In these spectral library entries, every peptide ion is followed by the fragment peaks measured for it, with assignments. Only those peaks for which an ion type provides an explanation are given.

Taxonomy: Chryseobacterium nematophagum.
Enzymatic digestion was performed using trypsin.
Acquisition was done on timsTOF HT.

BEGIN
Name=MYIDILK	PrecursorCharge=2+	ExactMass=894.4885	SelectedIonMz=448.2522
| Product m/z | Relative | Ion |
| ---: | ---: | ---: |
| 229.1169 | 0.092 | internal ID |
| 260.1949 | 0.081 | y2 |
| 267.1154 | 0.246 | a2 |
| 342.2015 | 0.268 | internal IDI |
| 373.2844 | 0.148 | y3 |
| 382.7292 | 0.048 | y6^2 |
| 392.1815 | 0.422 | internal YID |
| 488.3093 | 0.321 | y4 |
| 505.2663 | 0.202 | internal YIDI |
| 601.3914 | 0.867 | y5 |
| 764.4556 | 1.000 | y6 |
END
Certainty: 99%